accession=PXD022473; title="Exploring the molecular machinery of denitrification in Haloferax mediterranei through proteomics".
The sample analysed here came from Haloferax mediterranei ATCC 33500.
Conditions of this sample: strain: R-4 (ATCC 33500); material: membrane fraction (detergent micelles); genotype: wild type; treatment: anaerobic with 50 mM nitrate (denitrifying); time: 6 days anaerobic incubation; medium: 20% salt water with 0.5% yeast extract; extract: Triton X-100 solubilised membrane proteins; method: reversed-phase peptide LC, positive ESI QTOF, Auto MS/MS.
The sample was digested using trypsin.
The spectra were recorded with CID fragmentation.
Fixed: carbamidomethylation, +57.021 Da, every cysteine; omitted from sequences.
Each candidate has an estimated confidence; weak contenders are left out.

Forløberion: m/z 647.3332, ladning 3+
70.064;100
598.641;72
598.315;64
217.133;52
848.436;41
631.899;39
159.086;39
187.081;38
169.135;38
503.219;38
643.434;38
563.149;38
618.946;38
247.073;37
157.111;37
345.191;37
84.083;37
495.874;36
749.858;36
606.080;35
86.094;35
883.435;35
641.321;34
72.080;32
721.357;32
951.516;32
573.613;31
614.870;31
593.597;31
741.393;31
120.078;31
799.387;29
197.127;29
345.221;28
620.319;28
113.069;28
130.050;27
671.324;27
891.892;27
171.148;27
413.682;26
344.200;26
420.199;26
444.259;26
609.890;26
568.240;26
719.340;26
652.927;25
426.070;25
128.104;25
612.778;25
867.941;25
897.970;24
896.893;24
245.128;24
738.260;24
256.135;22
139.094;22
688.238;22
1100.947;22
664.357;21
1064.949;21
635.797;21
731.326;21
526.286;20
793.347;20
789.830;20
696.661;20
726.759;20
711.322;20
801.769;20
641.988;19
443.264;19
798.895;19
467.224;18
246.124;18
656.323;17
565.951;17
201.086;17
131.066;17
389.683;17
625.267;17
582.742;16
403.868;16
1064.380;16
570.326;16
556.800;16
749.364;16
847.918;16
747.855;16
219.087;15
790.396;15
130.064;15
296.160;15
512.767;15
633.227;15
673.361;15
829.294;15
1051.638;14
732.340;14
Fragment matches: nothing assigned
Call: unidentified
Precursor neutral mass: 1938.978 Da